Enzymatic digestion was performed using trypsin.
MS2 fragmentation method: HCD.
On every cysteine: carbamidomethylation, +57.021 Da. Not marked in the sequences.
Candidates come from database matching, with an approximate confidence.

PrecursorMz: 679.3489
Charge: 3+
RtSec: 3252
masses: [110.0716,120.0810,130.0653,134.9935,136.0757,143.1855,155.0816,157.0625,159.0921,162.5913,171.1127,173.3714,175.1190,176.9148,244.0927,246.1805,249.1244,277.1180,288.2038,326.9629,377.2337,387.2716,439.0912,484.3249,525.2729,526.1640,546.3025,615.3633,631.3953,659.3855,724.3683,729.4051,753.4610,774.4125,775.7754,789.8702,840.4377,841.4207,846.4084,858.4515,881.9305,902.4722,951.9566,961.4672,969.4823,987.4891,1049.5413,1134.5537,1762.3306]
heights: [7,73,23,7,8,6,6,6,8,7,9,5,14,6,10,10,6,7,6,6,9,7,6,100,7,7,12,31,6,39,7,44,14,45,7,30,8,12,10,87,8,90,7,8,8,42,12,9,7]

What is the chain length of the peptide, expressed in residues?
Peptide length = 16 residues.

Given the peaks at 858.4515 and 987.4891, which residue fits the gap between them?
Difference 129.0376, in line with glutamate (E) (residue mass 129.0426).

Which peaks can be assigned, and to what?
175.1190 y1 | 288.2038 y2 | 387.2716 y3 | 484.3249 y4 | 615.3633 y5 | 729.4051 y6 | 858.4515 y7 | 987.4891 y8 | 1134.5537 y9 | 546.3025 b4 | 659.3855 b5 | 774.4125 b6 | 902.4722 b7 | 1049.5413 b8 | 525.2729 b8^2+ | 840.4377 y7-H2O | 841.4207 y7-NH3 | 969.4823 y8-H2O | 631.3953 a5 | 244.0927 int DQ | 249.1244 int FE-CO | 277.1180 int FE | 120.0810 Imm-F

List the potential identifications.
FREIIDQFEENMPVLR 99%

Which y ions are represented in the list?
y1, y2, y3, y4, y5, y6, y7, y8 and y9.

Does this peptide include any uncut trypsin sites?
Yes: after R2 (1 in all).

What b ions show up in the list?
b4, b5, b6, b7 and b8.